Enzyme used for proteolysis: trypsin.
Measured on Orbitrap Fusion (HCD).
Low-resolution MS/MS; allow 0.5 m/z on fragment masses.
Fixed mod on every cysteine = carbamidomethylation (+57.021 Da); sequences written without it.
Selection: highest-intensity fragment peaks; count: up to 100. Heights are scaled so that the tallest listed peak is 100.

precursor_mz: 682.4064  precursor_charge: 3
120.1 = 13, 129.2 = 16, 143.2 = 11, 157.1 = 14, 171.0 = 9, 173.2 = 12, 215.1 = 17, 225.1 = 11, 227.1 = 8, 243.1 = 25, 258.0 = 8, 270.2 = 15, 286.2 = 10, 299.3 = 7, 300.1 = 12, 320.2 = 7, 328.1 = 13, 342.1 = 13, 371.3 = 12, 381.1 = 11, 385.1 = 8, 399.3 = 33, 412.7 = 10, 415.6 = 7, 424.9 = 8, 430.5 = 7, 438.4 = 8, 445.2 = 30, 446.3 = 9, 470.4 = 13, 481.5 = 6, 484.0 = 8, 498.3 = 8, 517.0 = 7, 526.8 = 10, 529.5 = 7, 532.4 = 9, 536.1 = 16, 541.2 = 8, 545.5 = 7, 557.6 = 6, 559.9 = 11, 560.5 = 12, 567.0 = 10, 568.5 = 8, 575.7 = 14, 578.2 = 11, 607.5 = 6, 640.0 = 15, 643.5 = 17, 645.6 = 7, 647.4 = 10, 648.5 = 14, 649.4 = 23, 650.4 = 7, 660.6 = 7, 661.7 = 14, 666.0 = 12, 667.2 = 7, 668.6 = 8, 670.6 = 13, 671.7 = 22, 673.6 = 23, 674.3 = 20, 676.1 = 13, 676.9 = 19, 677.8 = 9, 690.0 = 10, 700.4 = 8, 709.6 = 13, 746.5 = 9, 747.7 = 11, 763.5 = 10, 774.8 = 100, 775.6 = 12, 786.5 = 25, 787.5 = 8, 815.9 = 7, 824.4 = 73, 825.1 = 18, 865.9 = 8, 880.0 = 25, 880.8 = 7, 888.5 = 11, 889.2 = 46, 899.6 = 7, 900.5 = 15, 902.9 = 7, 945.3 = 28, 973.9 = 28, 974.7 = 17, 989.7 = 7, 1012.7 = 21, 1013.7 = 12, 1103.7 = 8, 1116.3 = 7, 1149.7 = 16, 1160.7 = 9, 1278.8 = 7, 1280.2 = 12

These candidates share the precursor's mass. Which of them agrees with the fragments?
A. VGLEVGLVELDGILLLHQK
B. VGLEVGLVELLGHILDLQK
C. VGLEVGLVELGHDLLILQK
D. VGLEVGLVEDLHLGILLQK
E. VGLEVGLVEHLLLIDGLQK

E, peptide VGLEVGLVEHLLLIDGLQK. A count of matched b and y ions gives 16 for A, 14 for B, 14 for C, 15 for D and 21 for E.

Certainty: 99%
Assigned peaks: 445.2 [y4] | 786.5 [y7] | 899.6 [y8] | 1012.7 [y9] | 1149.7 [y10] | 575.7 [y10++] | 1278.8 [y11] | 640.0 [y11++] | 774.8 [y14++] | 824.4 [y15++] | 888.5 [y16++] | 945.3 [y17++] | 973.9 [y18++] | 157.1 [b2] | 270.2 [b3] | 399.3 [b4] | 498.3 [b5] | 446.3 [y4 iso1] | 787.5 [y7 iso1] | 1013.7 [y9 iso1]